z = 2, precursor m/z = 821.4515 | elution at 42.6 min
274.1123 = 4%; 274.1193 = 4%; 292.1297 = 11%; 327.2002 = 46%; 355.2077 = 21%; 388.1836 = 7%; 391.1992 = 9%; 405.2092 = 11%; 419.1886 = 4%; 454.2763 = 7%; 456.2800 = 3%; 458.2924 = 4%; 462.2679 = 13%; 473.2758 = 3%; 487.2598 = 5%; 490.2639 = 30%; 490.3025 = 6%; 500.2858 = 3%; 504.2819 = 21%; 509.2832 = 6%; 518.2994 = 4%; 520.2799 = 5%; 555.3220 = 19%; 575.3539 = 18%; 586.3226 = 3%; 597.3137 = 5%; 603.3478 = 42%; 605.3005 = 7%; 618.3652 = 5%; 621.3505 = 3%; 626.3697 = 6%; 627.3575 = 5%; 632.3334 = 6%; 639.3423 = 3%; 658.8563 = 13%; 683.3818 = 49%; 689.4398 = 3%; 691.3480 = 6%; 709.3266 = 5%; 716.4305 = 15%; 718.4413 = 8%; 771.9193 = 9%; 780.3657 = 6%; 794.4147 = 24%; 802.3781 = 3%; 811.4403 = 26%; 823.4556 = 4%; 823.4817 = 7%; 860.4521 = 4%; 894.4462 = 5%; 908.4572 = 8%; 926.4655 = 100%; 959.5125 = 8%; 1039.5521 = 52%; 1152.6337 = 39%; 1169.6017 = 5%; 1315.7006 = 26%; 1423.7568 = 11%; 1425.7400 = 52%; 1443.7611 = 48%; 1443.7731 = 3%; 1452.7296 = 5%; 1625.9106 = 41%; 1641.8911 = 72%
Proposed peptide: VVQYLLDQGATVHAK
Assignment confidence: 99%
Alternatives: none in contention
PTMs: none; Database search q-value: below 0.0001; Measured neutral mass: 1640.888 Da; Order taken from the database: G9-A10, H13-K15
Annotation:
internal QY 292.1297
b3 327.2002
y3 355.2077
internal VQY 391.1992
internal QYL 405.2092
y4 454.2763
a4 462.2679
b4 490.2639
internal VQYL 504.2819
internal QYLL 518.2994
y10²⁺ 520.2799
y5 555.3220
a5 575.3539
b5-NH3 586.3226
b5 603.3478
y7 683.3818
b6 716.4305
y14²⁺ 771.9193
y8-NH3 794.4147
y8 811.4403
y9-H2O 908.4572
y9 926.4655
b8 959.5125
y10 1039.5521
y11 1152.6337
y12 1315.7006
y13-H2O 1425.7400
y13 1443.7611
precursor 1641.8911

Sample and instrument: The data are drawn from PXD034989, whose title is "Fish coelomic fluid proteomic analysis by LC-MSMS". Proteins were proteolysed with trypsin. The data come from timsTOF Pro.